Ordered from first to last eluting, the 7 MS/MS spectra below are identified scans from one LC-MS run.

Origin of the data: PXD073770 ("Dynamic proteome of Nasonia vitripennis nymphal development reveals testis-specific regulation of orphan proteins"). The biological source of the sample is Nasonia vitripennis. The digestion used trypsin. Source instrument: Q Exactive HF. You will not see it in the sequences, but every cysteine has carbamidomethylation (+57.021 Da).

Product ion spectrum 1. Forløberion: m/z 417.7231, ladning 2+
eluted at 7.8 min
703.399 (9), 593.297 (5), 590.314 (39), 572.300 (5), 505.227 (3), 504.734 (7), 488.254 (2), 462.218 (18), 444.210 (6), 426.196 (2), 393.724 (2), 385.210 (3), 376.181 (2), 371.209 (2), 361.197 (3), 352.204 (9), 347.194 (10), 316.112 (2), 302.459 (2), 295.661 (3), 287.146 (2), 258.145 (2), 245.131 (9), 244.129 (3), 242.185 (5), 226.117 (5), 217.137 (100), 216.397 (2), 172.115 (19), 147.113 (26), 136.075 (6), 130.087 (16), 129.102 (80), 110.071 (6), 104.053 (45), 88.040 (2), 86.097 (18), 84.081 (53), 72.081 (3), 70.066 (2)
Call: MIKDAEK
Certainty: 99%
Modified residues: none
Precursor mass error: -0.1 ppm
Share of listed intensity explained: 86%
Cleavages seen: 5 of 6
Organism: Nasonia vitripennis
Stretches of unproven order: A5-E6
Annotated peaks: y1 at 147.113; y3 at 347.194; y4 at 462.218; y5 at 590.314; y5 2+ at 295.661; y6 at 703.399; y6 2+ at 352.204; b2 at 245.131; b4 at 488.254; y1-H2O at 129.102; y1-NH3 at 130.087; y2-H2O at 258.145; y4-H2O at 444.210; y5-H2O at 572.300; y5-NH3 2+ at 287.146; a2 at 217.137; internal-IK at 242.185; internal-KD at 244.129; internal-DAE at 316.112; K-NH3 immonium at 84.081; L/I immonium at 86.097; D immonium at 88.040; M immonium at 104.053

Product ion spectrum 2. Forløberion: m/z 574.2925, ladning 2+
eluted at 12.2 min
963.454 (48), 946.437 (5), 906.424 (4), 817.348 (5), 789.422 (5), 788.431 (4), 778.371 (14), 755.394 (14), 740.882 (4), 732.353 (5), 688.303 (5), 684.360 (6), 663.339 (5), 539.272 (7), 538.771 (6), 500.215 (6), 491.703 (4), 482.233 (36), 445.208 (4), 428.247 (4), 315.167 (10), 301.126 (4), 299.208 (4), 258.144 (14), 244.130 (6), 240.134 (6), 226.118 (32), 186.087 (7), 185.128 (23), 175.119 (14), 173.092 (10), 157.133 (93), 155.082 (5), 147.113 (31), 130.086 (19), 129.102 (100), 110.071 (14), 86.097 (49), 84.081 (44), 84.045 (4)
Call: AIGQDCKVEK
Certainty: 99%
Modified residues: only the fixed ones
Precursor mass error: +0.1 ppm
Share of listed intensity explained: 75%
Cleavages seen: 6 of 9
Stretches of unproven order: C6-E9
Annotated peaks: y1 at 147.113; y5 at 663.339; y6 at 778.371; y7 at 906.424; y8 at 963.454; y8 2+ at 482.233; y9 2+ at 538.771; b2 at 185.128; y1-H2O at 129.102; y1-NH3 at 130.086; y2-H2O at 258.144; y7-NH3 2+ at 445.208; y8-NH3 at 946.437; a2 at 157.133; internal-GQ at 186.087; E-H2O immonium at 84.045; K-NH3 immonium at 84.081; L/I immonium at 86.097; y9 2+ iso1 at 539.272

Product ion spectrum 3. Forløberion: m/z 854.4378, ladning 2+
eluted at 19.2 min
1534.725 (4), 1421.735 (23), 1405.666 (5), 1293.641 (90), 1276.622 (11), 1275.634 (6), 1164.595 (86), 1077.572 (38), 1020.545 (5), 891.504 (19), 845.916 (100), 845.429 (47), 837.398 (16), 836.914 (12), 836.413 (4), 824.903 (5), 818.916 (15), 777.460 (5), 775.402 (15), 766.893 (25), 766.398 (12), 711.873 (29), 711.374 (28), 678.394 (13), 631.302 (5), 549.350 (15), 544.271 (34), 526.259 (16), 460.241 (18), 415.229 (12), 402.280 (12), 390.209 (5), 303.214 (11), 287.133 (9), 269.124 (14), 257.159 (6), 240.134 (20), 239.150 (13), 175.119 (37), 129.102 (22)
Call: ASQKESGENVEFVKR
Certainty: 99%
Modified residues: none
Precursor mass error: +1.3 ppm
Share of listed intensity explained: 86%
Cleavages seen: 14 of 14
Stretches of unproven order: none
Annotated peaks: y1 at 175.119; y2 at 303.214; y3 at 402.280; y4 at 549.350; y5 at 678.394; y6 at 777.460; y7 at 891.504; y8 at 1020.545; y9 at 1077.572; y10 at 1164.595; y11 at 1293.641; y12 at 1421.735; y12 2+ at 711.374; y13 2+ at 775.402; y14 2+ at 818.916; b3 at 287.133; b4 at 415.229; b5 at 544.271; b6 at 631.302; b13 at 1405.666; y11-H2O at 1275.634; y11-NH3 at 1276.622; y13-H2O 2+ at 766.398; y13-NH3 2+ at 766.893; b3-H2O at 269.124; b5-H2O at 526.259; parent-H2O 2+ at 845.429; parent-NH3 2+ at 845.916; internal-QK at 257.159; y12 2+ iso1 at 711.873

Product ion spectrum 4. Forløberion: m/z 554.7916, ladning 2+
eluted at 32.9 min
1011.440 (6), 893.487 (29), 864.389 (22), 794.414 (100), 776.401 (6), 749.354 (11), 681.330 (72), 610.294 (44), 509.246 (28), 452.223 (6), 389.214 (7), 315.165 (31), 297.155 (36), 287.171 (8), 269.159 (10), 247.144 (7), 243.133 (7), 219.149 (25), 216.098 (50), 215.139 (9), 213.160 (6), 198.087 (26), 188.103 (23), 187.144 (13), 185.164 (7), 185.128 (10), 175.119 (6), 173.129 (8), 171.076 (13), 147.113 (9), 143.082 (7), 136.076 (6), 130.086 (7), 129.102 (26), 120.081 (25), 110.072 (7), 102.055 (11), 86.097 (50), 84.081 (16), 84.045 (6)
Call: NTVLATGGYGR
Certainty: 99%
Modified residues: none
Precursor mass error: +1.2 ppm
Share of listed intensity explained: 68%
Cleavages seen: 7 of 10
Organism: Nasonia vitripennis
Stretches of unproven order: N1-T2, G8-G10
Annotated peaks: y1 at 175.119; y4 at 452.223; y5 at 509.246; y6 at 610.294; y7 at 681.330; y8 at 794.414; y9 at 893.487; b2 at 216.098; b3 at 315.165; y8-H2O at 776.401; b2-H2O at 198.087; b3-H2O at 297.155; a2 at 188.103; a3 at 287.171; internal-LA at 185.128; internal-VL-CO at 185.164; internal-VL at 213.160; L/I immonium at 86.097; Y immonium at 136.076

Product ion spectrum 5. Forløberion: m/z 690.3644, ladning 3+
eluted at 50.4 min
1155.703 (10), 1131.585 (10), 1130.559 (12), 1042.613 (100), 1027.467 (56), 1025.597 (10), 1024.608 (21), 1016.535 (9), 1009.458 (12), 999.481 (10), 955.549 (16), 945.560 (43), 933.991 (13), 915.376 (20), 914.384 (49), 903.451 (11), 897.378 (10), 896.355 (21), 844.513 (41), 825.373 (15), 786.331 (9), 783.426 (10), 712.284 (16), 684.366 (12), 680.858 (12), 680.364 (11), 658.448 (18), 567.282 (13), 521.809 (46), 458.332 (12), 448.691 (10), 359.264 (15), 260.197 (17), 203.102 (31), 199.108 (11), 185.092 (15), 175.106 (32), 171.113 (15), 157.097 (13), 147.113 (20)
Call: TTEETHSQLPTGETVVVLK
Certainty: 99%
Modified residues: none
Precursor mass error: +1.2 ppm
Share of listed intensity explained: 72%
Cleavages seen: 11 of 18
Stretches of unproven order: E3-S7, G12-E13, T14-V15
Annotated peaks: y1 at 147.113; y2 at 260.197; y3 at 359.264; y4 at 458.332; y6 at 658.448; y8 at 844.513; y9 at 945.560; y10 at 1042.613; y10 2+ at 521.809; y11 at 1155.703; y17 2+ at 933.991; b2 at 203.102; b7 at 786.331; b8 at 914.384; b9 at 1027.467; y10-H2O at 1024.608; b2-H2O at 185.092; b8-H2O 2+ at 448.691; b9-H2O at 1009.458; a2 at 175.106; internal-PT-CO at 171.113; internal-PT at 199.108

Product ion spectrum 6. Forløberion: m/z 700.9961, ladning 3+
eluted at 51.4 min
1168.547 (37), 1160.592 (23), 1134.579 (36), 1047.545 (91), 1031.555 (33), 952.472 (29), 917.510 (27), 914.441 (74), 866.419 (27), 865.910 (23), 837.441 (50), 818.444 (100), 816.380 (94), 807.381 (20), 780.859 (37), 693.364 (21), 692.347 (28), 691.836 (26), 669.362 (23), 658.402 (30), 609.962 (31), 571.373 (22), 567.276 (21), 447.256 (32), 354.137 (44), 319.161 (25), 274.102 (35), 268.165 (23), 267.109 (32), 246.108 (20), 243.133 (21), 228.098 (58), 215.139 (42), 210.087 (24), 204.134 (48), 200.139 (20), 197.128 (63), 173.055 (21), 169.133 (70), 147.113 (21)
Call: DGTPVASGTFSEDGSFVKDGK
Certainty: 99%
Modified residues: none
Precursor mass error: +0.8 ppm
Share of listed intensity explained: 43%
Cleavages seen: 12 of 20
Stretches of unproven order: D1-G2, S7-F10, S11-E12, G14-V17
Annotated peaks: y1 at 147.113; y2 at 204.134; y3 at 319.161; y4 at 447.256; y8 at 837.441; y9 at 952.472; y11 at 1168.547; y15 2+ at 780.859; y16 2+ at 816.380; y17 2+ at 865.910; y18 2+ at 914.441; y18 3+ at 609.962; b2 at 173.055; b3 at 274.102; y16-H2O 2+ at 807.381; a3 at 246.108; internal-PVA at 268.165; y17 2+ iso1 at 866.419
Likely co-fragmented peptide: ELENVCSPIITK/2 at m/z 701.87, with b2 at 243.133; y7 at 818.444; y8 at 917.510; y9 at 1031.555; y10 at 1160.592

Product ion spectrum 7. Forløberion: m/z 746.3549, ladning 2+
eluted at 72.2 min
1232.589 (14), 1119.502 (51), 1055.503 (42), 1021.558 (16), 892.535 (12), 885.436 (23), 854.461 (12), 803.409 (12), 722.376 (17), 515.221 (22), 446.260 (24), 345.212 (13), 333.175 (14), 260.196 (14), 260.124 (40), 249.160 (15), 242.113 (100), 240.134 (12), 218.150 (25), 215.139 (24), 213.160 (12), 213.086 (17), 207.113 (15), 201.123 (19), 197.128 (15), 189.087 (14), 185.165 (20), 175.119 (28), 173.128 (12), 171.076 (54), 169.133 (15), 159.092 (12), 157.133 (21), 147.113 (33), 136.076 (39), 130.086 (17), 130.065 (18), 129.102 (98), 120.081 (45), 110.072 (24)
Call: STAISM[Oxidation]YFELDAK
Certainty: 99%
Modified residues: oxidation on M6
Precursor mass error: -0.7 ppm
Share of listed intensity explained: 65%
Cleavages seen: 9 of 12
Organism: Nasonia vitripennis
Stretches of unproven order: S1-T2, S5-M6, F8-E9
Annotated peaks: y1 at 147.113; y2 at 218.150; y3 at 333.175; y4 at 446.260; y6 at 722.376; y7 at 885.436; y9 at 1119.502; y10 at 1232.589; b2 at 189.087; b3 at 260.124; y1-H2O at 129.102; y1-NH3 at 130.086; y2-NH3 at 201.123; y9-CH4SO at 1055.503; b2-H2O at 171.076; b3-H2O at 242.113; F immonium at 120.081; Y immonium at 136.076